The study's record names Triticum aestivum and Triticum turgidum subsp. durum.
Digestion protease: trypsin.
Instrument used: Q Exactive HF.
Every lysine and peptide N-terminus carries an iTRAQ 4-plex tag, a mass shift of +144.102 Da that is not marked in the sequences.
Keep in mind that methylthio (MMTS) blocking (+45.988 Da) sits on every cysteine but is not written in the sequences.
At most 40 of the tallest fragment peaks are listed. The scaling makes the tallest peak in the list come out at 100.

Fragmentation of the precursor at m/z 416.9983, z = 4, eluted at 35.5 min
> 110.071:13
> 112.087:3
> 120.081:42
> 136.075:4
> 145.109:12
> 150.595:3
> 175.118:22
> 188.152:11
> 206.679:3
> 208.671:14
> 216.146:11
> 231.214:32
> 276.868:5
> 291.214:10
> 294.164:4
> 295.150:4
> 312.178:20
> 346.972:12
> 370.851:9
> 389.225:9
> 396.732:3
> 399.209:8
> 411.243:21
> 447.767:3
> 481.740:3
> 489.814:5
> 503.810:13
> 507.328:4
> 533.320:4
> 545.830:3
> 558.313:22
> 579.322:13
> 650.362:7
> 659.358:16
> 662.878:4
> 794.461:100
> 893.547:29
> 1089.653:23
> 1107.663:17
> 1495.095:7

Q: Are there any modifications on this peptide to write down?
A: The answer is no.

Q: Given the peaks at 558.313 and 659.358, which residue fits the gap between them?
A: The peaks are 101.045 apart, matching threonine (T) with residue mass 101.048.

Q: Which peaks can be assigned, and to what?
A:
| m/z | ion |
|---|---|
| 175.118 | y1 |
| 312.178 | y2 |
| 411.243 | y3 |
| 558.313 | y4 |
| 659.358 | y5 |
| 216.146 | b1 |
| 794.461 | b6 |
| 503.810 | b8^2+ |
| 1107.663 | b9 |
| 295.150 | y2-NH3 |
| 389.225 | b6-NH3^2+ |
| 1089.653 | b9-H2O |
| 188.152 | a1 |
| 579.322 | int. PIRPD |
| 110.071 | Imm-H |
| 112.087 | Imm-R-NH3 |
| 120.081 | Imm-F |
| 145.109 | tag ion |

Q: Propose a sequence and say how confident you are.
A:
* APIRPDVITFVHR (confidence 0.99)

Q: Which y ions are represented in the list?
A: y1, y2, y3, y4 and y5.

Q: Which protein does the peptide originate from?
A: Large ribosomal subunit protein uL4 C-terminal domain-containing protein (TRITD_1Av1G202710, A0A9R0UYW9, Triticum turgidum), residues 33 to 45; number of other genes with the same peptide: 6.

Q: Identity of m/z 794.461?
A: Assignment for m/z 794.461: b6, i.e. the first 6 residues (APIRPD), charge 1+.

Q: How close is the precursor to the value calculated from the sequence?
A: The calculated m/z comes out at 416.9984, for an error of -0.2 ppm.